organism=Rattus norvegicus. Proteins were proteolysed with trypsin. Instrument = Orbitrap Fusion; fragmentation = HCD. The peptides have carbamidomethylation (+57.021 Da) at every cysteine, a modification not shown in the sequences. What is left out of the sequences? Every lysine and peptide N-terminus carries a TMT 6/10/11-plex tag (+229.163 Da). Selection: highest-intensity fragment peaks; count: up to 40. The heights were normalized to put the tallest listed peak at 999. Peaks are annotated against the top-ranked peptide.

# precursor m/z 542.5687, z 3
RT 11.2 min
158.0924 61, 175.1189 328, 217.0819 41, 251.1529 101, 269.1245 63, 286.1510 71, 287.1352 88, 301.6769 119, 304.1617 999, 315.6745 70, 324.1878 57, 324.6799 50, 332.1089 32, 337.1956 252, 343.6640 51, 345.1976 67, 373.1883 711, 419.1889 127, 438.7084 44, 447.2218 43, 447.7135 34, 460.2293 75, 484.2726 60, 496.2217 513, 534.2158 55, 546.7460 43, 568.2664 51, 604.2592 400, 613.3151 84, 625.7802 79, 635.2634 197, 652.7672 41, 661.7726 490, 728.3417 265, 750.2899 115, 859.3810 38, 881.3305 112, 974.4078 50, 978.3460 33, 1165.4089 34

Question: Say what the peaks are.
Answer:
158.09 y1-NH3
175.12 y1
217.08 internal DT
251.15 b2^2+
286.15 y2-H2O
287.14 y2-NH3
304.16 y2
315.67 b3^2+
332.11 internal DTD
345.20 b1
373.19 b4^2+
419.19 y3
438.71 b5^2+
484.27 b2-NH3
496.22 b6^2+
534.22 y4
546.75 b7^2+
604.26 b8^2+
613.32 b3-NH3
635.26 y5
652.77 b9-H2O^2+
661.77 b9^2+
728.34 b4-NH3
750.29 y6
859.38 b5-NH3
881.33 y7
974.41 b6-NH3
978.35 y8-H2O

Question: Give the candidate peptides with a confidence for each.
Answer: DREDMDTDDER (near certain)

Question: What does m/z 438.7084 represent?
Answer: The ion b5^2+ gives the peak at m/z 438.7084; it corresponds to the first 5 residues (DREDM), charge 2+.

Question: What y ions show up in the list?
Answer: y1, y2, y3, y4, y5, y6 and y7.